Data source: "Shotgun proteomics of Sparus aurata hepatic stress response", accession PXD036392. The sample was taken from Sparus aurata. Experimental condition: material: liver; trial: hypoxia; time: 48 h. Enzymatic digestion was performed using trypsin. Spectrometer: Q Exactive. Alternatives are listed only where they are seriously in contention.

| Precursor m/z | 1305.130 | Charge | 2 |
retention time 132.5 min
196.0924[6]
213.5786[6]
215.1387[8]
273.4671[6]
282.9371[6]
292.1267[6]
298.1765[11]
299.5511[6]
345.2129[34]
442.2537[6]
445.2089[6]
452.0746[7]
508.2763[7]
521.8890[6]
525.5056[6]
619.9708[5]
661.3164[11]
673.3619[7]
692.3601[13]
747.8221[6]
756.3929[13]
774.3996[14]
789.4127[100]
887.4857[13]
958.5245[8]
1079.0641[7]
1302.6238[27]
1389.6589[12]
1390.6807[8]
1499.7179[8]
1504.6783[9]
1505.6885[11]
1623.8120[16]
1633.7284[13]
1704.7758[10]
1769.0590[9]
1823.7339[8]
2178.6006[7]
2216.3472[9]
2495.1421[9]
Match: TLTLTDFLAEDSPGGGSSAPPSYPTK
Est. probability: 90%
Could also be: none
Modified residues: none
Elemental formula: C115H177N27O42
Share of listed intensity explained: 62%
Bond coverage: 10 of 25
Observed mass: 2608.245 Da
Order not fixed by the main ion series: T1-L2, T3-L8, P13-A19, P21-S22, P24-K26
Annotated peaks:
215.1387: b2
298.1765: b3-18
345.2129: y3
445.2089: internal-PPSY
508.2763: y4
692.3601: y6
774.3996: b7-18
789.4127: y7
887.4857: b8-18
958.5245: b9-18
1302.6238: y14
1389.6589: y15
1504.6783: y16
1505.6885: y16+i
1633.7284: y17
1704.7758: y18